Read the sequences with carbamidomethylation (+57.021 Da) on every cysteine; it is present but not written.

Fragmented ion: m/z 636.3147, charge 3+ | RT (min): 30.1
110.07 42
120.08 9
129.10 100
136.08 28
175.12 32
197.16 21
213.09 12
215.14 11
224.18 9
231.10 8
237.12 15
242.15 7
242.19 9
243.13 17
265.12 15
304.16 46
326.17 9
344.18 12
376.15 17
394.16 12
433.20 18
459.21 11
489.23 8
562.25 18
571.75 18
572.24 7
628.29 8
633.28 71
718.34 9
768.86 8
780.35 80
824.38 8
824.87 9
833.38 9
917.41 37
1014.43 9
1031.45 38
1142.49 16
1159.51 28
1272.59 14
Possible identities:
* KLETYLQNHFAEEER - confident
PTMs: none | Molecular formula: C84H127N23O28 | Matched intensity: 84% | Bonds covered: 13 of 14
Peak assignments:
| m/z | ion |
|---|---|
| 110.07 | immonium H |
| 120.08 | immonium F |
| 136.08 | immonium Y |
| 175.12 | y1 |
| 213.09 | internal ET-H2O |
| 215.14 | internal LE-CO |
| 224.18 | b2-H2O |
| 231.10 | internal ET |
| 237.12 | internal TY-CO |
| 242.15 | internal LQ |
| 242.19 | b2 |
| 243.13 | internal LE |
| 265.12 | internal TY |
| 304.16 | y2 |
| 326.17 | internal LET-H2O |
| 344.18 | internal LET |
| 376.15 | internal ETY-H2O |
| 394.16 | internal ETY |
| 433.20 | y3 |
| 459.21 | y7^2 |
| 562.25 | y4 |
| 571.75 | y9-NH3^2 |
| 628.29 | y10-NH3^2 |
| 633.28 | y5 |
| 718.34 | y11^2 |
| 768.86 | y12^2 |
| 780.35 | y6 |
| 824.38 | y13-H2O^2 |
| 824.87 | y13-NH3^2 |
| 833.38 | y13^2 |
| 917.41 | y7 |
| 1014.43 | y8-NH3 |
| 1031.45 | y8 |
| 1142.49 | y9-NH3 |
| 1159.51 | y9 |
| 1272.59 | y10 |

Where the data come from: Note that fragmentation was by HCD. These are synthetic peptides, not a digest.